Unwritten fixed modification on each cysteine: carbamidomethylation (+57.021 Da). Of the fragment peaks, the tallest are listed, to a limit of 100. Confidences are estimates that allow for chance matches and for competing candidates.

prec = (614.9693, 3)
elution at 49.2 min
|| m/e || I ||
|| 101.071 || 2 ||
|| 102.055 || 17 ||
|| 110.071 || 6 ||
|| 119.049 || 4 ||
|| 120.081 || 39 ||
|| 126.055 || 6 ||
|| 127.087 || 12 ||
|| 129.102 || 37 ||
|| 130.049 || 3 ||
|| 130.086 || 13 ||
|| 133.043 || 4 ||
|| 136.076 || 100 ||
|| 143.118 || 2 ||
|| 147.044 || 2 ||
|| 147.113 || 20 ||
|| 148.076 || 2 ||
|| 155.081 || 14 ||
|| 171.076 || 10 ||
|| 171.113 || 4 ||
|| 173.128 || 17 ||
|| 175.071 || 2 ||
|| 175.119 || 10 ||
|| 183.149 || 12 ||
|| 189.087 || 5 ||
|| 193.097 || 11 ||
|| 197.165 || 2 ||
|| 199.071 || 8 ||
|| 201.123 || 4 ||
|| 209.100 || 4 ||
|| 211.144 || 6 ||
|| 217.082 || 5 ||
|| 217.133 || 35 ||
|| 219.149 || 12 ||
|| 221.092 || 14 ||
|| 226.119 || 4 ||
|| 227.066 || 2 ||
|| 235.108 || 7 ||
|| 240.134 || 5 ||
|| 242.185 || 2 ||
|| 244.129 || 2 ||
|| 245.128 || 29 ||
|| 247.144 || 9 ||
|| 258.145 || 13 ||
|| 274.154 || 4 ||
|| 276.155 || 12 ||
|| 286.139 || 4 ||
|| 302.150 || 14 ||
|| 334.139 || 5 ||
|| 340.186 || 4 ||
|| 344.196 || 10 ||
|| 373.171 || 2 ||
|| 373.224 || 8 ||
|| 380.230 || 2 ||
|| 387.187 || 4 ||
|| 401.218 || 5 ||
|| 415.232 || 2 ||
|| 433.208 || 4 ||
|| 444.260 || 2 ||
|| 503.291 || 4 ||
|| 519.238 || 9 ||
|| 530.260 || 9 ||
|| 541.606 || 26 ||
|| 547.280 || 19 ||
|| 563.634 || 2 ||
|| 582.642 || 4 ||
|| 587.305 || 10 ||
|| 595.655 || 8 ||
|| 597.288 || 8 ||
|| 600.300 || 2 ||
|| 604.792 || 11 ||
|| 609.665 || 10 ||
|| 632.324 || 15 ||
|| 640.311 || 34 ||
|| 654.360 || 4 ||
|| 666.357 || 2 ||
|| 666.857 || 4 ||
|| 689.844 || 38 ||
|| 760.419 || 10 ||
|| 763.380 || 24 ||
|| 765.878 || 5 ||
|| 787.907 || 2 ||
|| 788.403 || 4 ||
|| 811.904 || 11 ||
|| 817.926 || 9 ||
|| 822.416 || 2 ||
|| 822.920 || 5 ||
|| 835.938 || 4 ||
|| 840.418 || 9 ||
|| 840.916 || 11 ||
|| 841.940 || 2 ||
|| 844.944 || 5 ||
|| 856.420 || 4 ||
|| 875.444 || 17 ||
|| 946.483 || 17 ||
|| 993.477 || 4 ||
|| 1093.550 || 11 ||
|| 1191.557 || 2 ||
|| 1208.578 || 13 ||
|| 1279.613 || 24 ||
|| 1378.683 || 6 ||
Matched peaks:
| m/z | ion |
|---|---|
| 147.11 | y1+ +K |
| 276.16 | y2+ +Q[Deamidated] |
| 519.24 | y4+ +NE |
| 632.32 | y5+ +L |
| 760.42 | y6+ +K |
| 875.44 | y7+ +D |
| 946.48 | y8+ +A |
| 1093.55 | y9+ +F |
| 547.28 | y9++ |
| 1208.58 | y10+ +D |
| 604.79 | y10++ |
| 1279.61 | y11+ +A |
| 640.31 | y11++ |
| 1378.68 | y12+ +V |
| 689.84 | y12++ |
| 763.38 | y13++ +F |
| 811.90 | y14++ +P |
| 541.61 | y14+++ |
| 840.42 | y15++ +G |
| 221.09 | b2+ +YG |
| 129.10 | y1-H2O+ |
| 130.09 | y1-NH3+ |
| 258.15 | y2-H2O+ |
| 387.19 | y3-H2O+ |
| 1191.56 | y10-NH3+ |
| 597.29 | b11-H2O++ |
| 193.10 | a2+ |
| 127.09 | internal GP-CO |
| 143.12 | internal VA-CO |
| 155.08 | internal GP |
| 171.11 | internal VA |
| 217.13 | internal PF-CO |
| 219.15 | internal FV-CO |
| 242.19 | internal KL |
| 244.13 | internal DK |
| 245.13 | internal PF |
| 247.14 | internal FV |
| 286.14 | internal VAD |
| 302.15 | internal GPF |
| 334.14 | internal ADF |
| 344.20 | internal PFV |
| 401.22 | internal GPFV |
| 415.23 | internal PFVA |
| 433.21 | internal FVAD |
| 530.26 | internal PFVAD |
| 102.06 | immonium E |
| 120.08 | immonium F |
| 136.08 | immonium Y |
| 840.92 | y15++ isotope |
Best candidate: YGPFVADFADKLNEQ[Deamidated]K
Assignment confidence: very high
Calculated monoisotopic mass: 1841.8836 Da
Mass error: +1.3 ppm
Share of listed intensity explained: 75%
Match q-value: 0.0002
Protein: ATP synthase peripheral stalk subunit b, mitochondrial (ATP5PB, P24539)
Taxon: Homo sapiens
Neutral mass: 1841.886 Da

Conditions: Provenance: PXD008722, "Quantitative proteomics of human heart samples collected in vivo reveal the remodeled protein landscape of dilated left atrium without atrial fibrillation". Sample source (organism): Homo sapiens. Tissue homogenized, TCA precipitated, reduced/alkylated, Lys-C/trypsin in-solution digest, C18 SepPak desalting, high-pH reversed-phase prefractionation into 12 fractions; nano-LC C18 1 h gradient, Q Exactive HF, positive ESI, data-dependent Top12 HCD. The sample: material: right atrium biopsy; clinical group: mitral valve regurgitation; fraction: 7. Digestion protease: trypsin. The technique used to fragment the peptides was HCD.